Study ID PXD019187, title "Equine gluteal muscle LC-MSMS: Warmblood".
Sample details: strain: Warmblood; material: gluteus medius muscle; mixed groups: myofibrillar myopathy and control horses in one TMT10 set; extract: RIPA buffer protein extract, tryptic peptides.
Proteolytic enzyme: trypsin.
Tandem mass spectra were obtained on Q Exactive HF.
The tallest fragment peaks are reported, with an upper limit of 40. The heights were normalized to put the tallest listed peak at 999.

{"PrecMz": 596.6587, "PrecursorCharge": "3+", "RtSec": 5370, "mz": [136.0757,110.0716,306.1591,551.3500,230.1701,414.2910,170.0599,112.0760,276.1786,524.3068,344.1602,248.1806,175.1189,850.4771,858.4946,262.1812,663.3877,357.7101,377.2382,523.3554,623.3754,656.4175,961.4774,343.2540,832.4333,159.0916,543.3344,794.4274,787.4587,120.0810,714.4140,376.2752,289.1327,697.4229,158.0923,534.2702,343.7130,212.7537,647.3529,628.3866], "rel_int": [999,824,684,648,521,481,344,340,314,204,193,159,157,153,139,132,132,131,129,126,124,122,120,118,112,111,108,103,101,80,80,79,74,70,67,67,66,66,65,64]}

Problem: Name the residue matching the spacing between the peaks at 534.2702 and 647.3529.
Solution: The spacing of 113.0827 matches leucine or isoleucine (L/I), whose residue mass is 113.0841.

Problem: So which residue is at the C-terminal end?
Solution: Arginine, R.

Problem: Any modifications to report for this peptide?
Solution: The answer is yes: a TMT 6/10/11-plex tag on the N-terminus.

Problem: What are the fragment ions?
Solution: y1 = 175.1189 | y2 = 306.1591 | y4 = 534.2702 | y5 = 647.3529 | y7 = 832.4333 | y8 = 961.4774 | b1 = 343.2540 | b2 = 414.2910 | b3 = 551.3500 | b3^2+ = 276.1786 | b4 = 714.4140 | b4^2+ = 357.7101 | y1-NH3 = 158.0923 | y2-NH3 = 289.1327 | a3 = 523.3554 | immonium H = 110.0716 | immonium Y = 136.0757 | intact tag = 230.1701

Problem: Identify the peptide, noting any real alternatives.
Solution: [TMT6plex]-LAHYLENALLDMR - 0.99